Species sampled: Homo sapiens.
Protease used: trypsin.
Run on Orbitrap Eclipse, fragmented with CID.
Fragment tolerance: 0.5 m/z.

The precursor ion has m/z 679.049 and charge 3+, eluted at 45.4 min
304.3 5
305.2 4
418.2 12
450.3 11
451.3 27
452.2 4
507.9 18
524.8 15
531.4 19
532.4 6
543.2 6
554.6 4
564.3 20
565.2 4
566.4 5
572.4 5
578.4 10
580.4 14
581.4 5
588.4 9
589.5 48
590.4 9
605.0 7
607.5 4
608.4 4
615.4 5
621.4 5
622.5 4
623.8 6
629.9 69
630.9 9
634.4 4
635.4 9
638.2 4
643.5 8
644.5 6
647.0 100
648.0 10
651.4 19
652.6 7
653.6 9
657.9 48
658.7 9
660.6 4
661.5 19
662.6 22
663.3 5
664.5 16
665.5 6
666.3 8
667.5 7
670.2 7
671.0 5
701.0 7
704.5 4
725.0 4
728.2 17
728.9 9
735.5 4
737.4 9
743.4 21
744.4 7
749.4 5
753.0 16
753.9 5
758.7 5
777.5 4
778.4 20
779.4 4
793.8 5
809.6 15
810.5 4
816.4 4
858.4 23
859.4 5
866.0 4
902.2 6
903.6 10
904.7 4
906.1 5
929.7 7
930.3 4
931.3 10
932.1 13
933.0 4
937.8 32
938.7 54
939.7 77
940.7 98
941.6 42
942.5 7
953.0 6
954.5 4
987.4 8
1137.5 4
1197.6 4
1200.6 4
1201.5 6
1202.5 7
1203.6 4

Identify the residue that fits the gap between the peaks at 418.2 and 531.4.
That is a gap of 113.2, so it matches leucine or isoleucine (L/I) (residue mass 113.1).

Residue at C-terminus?
Arginine, written R.

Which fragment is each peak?
m/z 607.5: y2
m/z 524.8: y6++
m/z 589.5: y7++
m/z 647.0: y8++
m/z 704.5: y9++
m/z 753.0: y10++
m/z 809.6: y11++
m/z 418.2: b1
m/z 531.4: b2
m/z 743.4: b4
m/z 858.4: b5
m/z 987.4: b6
m/z 1202.5: b8
m/z 931.3: b11++
m/z 580.4: y7-H2O++
m/z 532.4: b2 iso1
m/z 744.4: b4 iso1
m/z 859.4: b5 iso1
m/z 1203.6: b8 iso1

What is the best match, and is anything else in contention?
[TMTpro]-LLPDDENTPEK[TMTpro]R (99%)

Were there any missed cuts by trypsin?
missed=1; after K11.